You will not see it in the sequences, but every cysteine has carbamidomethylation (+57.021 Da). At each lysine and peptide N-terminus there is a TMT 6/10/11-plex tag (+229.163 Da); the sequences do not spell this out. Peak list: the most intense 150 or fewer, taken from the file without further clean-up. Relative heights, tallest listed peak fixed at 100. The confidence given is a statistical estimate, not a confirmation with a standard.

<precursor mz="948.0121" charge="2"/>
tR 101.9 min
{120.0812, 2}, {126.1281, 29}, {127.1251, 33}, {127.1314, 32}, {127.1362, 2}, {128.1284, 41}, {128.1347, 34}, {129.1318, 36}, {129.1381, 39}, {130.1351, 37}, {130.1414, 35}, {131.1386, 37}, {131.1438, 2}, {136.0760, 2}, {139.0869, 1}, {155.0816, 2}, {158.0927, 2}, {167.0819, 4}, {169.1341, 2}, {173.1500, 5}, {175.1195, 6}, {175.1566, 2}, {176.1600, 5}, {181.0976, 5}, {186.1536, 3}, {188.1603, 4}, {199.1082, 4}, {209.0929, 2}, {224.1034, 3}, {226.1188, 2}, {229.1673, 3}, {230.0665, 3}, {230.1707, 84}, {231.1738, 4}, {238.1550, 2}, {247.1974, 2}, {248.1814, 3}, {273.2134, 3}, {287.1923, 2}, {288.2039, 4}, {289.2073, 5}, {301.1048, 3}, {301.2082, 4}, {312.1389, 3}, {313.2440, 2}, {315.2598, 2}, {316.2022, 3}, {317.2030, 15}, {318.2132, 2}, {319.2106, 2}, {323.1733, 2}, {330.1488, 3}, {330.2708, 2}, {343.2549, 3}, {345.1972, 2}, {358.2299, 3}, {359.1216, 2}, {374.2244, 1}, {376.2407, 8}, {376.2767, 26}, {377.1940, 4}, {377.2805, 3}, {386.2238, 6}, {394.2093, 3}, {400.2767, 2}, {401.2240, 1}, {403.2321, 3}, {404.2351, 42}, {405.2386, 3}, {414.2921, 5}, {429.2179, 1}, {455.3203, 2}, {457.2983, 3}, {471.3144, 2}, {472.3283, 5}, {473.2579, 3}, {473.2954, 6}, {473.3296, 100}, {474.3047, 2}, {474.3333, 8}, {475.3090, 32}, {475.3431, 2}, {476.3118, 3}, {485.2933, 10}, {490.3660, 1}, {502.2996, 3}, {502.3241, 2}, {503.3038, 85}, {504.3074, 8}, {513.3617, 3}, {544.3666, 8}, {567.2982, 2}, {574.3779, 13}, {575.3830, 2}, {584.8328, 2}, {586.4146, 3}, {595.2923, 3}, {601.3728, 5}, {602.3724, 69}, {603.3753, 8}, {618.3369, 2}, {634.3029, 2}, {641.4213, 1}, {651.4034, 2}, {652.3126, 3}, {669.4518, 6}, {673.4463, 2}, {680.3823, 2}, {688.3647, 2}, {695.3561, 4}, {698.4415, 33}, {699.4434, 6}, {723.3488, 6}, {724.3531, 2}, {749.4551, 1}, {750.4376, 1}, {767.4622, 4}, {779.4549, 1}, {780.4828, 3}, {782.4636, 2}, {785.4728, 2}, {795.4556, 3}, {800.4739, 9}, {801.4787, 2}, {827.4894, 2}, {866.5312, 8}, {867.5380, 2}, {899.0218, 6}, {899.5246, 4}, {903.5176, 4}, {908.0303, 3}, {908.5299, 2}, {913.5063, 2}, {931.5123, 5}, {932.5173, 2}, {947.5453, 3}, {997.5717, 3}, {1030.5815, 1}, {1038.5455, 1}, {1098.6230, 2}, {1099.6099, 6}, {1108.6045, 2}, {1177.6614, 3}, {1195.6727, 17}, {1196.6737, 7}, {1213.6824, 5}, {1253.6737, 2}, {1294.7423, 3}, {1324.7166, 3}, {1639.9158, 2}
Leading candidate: SSVVPTMVS[+79.9663]PGAPK - 0.99
PTMs: phosphorylation on S9 | Precursor mass error: +2.9 ppm | Share of listed intensity explained: 82% | From protein: A-kinase anchor protein 6 (Akap6, Q2VEB4) | Position in protein: 525-538 | Taxon: Mus musculus | Order not fixed by the main ion series: P5-T6, P10-G11
Fragment assignments:
126.1281,tag reporter
127.1251,tag reporter
127.1314,tag reporter
127.1362,tag reporter
128.1284,tag reporter
128.1347,tag reporter
129.1318,tag reporter
129.1381,tag reporter
130.1351,tag reporter
130.1414,tag reporter
131.1386,tag reporter
131.1438,tag reporter
155.0816,int PG
181.0976,int PT-H2O
199.1082,int PT
226.1188,int PGA
230.1707,intact tag
231.1738,intact tag 13C
289.2073,a1
312.1389,int PTM-H2O
317.2030,b1
323.1733,int PGAP
330.1488,int PTM
376.2407,a2
376.2767,y1
377.2805,y1 13C
386.2238,b2-H2O
404.2351,b2
405.2386,b2 13C
429.2179,int VPTM
455.3203,y2-H2O
473.3296,y2
474.3333,y2 13C
475.3090,a3
476.3118,a3 13C
485.2933,b3-H2O
503.3038,b3
504.3074,b3 13C
544.3666,y3
574.3779,a4
575.3830,a4 13C
602.3724,b4
603.3753,b4 13C
698.4415,y5
699.4434,y5 13C
767.4622,y6-H3PO4
782.4636,b6-H2O
800.4739,b6
801.4787,b6 13C
866.5312,y7-H3PO4
867.5380,y7-H3PO4 13C
899.0218,parent-H3PO4²⁺
899.5246,parent-H3PO4²⁺ 13C
903.5176,a7
913.5063,b7-H2O
931.5123,b7
932.5173,b7 13C
997.5717,y8-H3PO4
1030.5815,b8
1098.6230,y9-H3PO4
1099.6099,b9-H3PO4
1195.6727,y10-H3PO4
1196.6737,y10-H3PO4 13C
1253.6737,b11-H3PO4
1294.7423,y11-H3PO4
1324.7166,b12-H3PO4

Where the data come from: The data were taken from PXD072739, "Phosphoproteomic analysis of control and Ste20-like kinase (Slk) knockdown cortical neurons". Organism(s): Mus musculus. Experimental condition: material: cultured cortical neurons; time: 14-15 days in vitro; medium: Basal Medium Eagle with B-27, FBS, glucose, L-glutamine; extract: phosphopeptide enrichment; mixed conditions: control vector (channels 126-128C) and Slk knockdown shRNA (channels 129N-131). Proteins were digested with trypsin. Recorded with HCD fragmentation (instrument: Q Exactive).